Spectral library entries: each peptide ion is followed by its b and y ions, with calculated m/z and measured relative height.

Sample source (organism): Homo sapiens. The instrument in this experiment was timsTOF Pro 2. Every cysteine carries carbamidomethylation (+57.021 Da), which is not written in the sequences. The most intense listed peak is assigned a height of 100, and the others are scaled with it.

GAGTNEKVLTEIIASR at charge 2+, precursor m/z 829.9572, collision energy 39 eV
333.188 62 y3
446.272 68 y4
559.356 100 y5
658.315 97 b7
688.399 67 y6
757.384 61 b8
789.446 21 y7
870.468 100 b9
902.531 100 y8
971.516 28 b10
1001.599 86 y9
1129.694 65 y10
1213.642 35 b12
1258.737 15 y11

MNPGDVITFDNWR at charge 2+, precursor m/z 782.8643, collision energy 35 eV
246.091 42 b2
475.241 50 y3
515.192 17 b5
590.268 26 y4
614.260 28 b6
727.344 76 b7
737.337 43 y5
828.392 6 b8
838.384 100 y6
951.468 65 y7
1050.537 23 y8
1165.564 12 y9
1222.585 32 y10
1319.638 28 y11

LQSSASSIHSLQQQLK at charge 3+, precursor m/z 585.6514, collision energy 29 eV
242.150 28 b2
516.314 27 y4
591.336 32 y10^2
670.370 22 y12^2
757.402 100 y14^2
757.457 15 y6
804.921 26 b15^2
821.431 25 y15^2
844.489 22 y7
981.548 24 y8
1181.664 16 y10

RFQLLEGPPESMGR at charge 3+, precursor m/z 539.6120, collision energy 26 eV
216.621 34 b3^2
304.177 19 b2
329.705 17 b5^2
338.658 20 y6^2
363.181 25 y3
387.184 32 y7^2
394.227 4 b6^2
415.695 19 y8^2
422.737 24 b7^2
432.235 16 b3
450.213 20 y4
545.319 18 b4
579.255 47 y5
658.404 51 b5
676.308 100 y6
773.361 23 y7
787.446 26 b6
830.383 52 y8
844.468 53 b7
941.520 6 b8
959.425 20 y9
1072.509 15 y10